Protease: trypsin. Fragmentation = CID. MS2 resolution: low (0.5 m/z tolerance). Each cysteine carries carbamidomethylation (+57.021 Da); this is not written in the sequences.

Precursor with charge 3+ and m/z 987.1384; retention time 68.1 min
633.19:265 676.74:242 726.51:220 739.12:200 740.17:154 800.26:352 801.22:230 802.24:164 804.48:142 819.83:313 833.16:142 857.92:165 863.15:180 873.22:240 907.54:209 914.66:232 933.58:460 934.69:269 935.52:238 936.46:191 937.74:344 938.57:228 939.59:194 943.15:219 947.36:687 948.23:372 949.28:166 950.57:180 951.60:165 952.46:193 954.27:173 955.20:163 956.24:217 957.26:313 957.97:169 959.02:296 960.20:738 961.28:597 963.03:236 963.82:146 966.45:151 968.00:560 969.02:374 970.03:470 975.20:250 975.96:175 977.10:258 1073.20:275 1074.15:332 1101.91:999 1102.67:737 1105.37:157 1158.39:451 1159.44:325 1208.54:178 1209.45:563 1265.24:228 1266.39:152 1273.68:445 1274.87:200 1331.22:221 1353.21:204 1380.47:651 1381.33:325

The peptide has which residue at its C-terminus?
That is lysine (K).

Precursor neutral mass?
It comes to 2958.393 Da, via (m/z − 1.00728) × 3.

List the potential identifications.
QATLETLGYLCEEVSPDVVDQDHVNK
Confidence: confident

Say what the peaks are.
y13²⁺ = 726.51 | b14²⁺ = 804.48 | y8 or b17²⁺ = 954.27 | y19²⁺ = 1101.91 | y20²⁺ = 1158.39 | y21²⁺ = 1209.45 | y22²⁺ = 1273.68 | y24²⁺ = 1380.47

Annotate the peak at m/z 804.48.
m/z 804.48 = b14²⁺; the first 14 residues (QATLETLGYLCEEV), charge 2+.